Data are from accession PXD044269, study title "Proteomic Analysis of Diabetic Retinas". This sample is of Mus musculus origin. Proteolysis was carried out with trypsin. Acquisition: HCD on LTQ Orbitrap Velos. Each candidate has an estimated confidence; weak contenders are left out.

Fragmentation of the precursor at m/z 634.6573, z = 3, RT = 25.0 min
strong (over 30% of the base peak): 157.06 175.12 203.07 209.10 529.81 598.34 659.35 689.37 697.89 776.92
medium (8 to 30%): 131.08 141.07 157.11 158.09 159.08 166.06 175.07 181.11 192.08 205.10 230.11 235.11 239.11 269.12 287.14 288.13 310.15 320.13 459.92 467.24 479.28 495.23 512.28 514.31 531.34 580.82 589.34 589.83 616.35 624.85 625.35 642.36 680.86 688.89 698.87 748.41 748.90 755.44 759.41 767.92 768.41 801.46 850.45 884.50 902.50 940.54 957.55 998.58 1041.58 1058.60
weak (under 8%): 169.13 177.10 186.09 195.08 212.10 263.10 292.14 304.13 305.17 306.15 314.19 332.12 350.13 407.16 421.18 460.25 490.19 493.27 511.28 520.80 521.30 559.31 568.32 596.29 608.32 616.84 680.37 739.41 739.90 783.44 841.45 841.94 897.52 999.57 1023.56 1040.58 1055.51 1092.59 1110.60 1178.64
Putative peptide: SDFGTQAHTGQLQSIRR
Confidence: high, 99%
Also possible: -
Formula: C79H128N28O27
Calculated mass: 1900.9504 Da
Precursor error: -0.2 ppm
Cleavages seen: 9 of 16
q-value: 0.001
Protein: Beta-crystallin A2 (Cryba2, Q9JJV1)
Protein's organism: Mus musculus
Precursor neutral mass: 1900.950 Da
Specificity: one end was not made by the enzyme
Order not shown by the fragments: S1-D2, Q6-A7, G10-Q13, S14-R16
Ion assignments: int(GT-CO) (131.08), int(GT-H2O) (141.07), y1-NH3 (158.09), int(GT) (159.08), a2 (175.07), y1 (175.12), int(FG-CO) (177.10), int(AH-CO) (181.11), int(GQ) (186.09), b2 (203.07), int(FG) (205.10), int(AH) (209.10), int(TQ-H2O) (212.10), int(TQ) (230.11), int(DF-CO) (235.11), int(HT) (239.11), int(DF) (263.10), int(GTQ-H2O) (269.12), int(GTQ) (287.14), int(FGT-H2O) (288.13), int(AHT-H2O) (292.14), int(FGT) (306.15), int(AHT) (310.15), y2-NH3 (314.19), b3-H2O (332.12), b3 (350.13), b4 (407.16), y8++ (479.28), b5-H2O (490.19), y4-NH3 (514.31), y9-H2O++ (520.80), y9-NH3++ (521.30), y9++ (529.81), y4 (531.34), y10-H2O++ (589.34), y10-NH3++ (589.83), y10++ (598.34), y11-H2O++ (624.85), y11-NH3++ (625.35), y5-NH3 (642.36), y12-NH3++ (689.37), y12++ (697.89), y13-H2O++ (739.41), y13-NH3++ (739.90), y13++ (748.41), y14-H2O++ (767.92), y14-NH3++ (768.41), y14++ (776.92), y15-H2O++ (841.45), y15-NH3++ (841.94), y15++ (850.45), y8-NH3 (940.54), y8 (957.55), y9-NH3 (1041.58), y9 (1058.60), y10-NH3 (1178.64)